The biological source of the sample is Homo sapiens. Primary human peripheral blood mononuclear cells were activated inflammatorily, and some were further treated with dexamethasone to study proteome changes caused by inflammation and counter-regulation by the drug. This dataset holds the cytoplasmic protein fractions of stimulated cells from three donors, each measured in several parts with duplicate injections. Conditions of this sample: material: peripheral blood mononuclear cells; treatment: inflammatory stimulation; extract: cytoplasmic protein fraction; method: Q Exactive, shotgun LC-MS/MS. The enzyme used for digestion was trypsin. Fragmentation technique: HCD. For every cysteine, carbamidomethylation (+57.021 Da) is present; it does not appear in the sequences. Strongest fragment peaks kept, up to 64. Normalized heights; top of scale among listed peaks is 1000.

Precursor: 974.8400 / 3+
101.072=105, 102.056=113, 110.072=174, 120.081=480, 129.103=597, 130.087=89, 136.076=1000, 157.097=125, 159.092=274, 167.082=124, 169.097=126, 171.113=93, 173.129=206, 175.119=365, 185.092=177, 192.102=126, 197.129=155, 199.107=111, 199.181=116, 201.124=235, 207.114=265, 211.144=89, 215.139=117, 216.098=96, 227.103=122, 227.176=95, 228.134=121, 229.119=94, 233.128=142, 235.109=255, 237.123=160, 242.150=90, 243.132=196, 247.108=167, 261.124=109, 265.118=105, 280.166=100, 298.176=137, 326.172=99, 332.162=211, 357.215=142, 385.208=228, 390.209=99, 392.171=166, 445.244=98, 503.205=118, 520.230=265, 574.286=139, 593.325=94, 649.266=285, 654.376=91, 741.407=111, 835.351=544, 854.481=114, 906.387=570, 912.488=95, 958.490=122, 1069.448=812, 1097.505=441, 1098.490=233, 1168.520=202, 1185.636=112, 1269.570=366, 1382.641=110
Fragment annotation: 101.072 [immonium Q], 102.056 [immonium E], 136.076 [immonium Y], 157.097 [PS-CO internal], 159.092 [immonium W], 167.082 [PS-H2O internal], 173.129 [SL-CO internal], 175.119 [y1], 185.092 [PS internal], 197.129 [LT-H2O internal], 199.181 [LL-CO internal], 201.124 [SL internal], 207.114 [YA-CO internal], 211.144 [LP internal], 215.139 [LT internal], 227.176 [LL internal], 229.119 [DL internal], 233.128 [PY-CO internal], 235.109 [YA internal], 243.132 [LE internal], 261.124 [PY internal], 280.166 [LPS-H2O internal], 298.176 [LPS internal], 326.172 [DLP internal], 332.162 [PYA internal], 357.215 [b3], 385.208 [PSLS internal], 392.171 [y3], 445.244 [PYAL internal], 503.205 [y4-NH3], 520.230 [y4], 574.286 [PYALE internal], 593.325 [b11 2+], 649.266 [y5], 654.376 [b6], 835.351 [y6], 906.387 [y7], 1069.448 [y8], 1168.520 [y9], 1185.636 [b11], 1269.570 [y10], 1382.641 [y11]
Top hit: IKDLPSLSPYALELLTVYAWEQGCR
Estimated probability: 0.98
Not ruled out: -
PTMs: only the fixed ones; Molecular formula: C134H208N32O39S; Share of listed intensity explained: 70%; Bonds covered: 13 of 24; From protein: 2'-5'-oligoadenylate synthase 2 (OAS2, P29728); Protein positions: 214-238; Protein's organism: Homo sapiens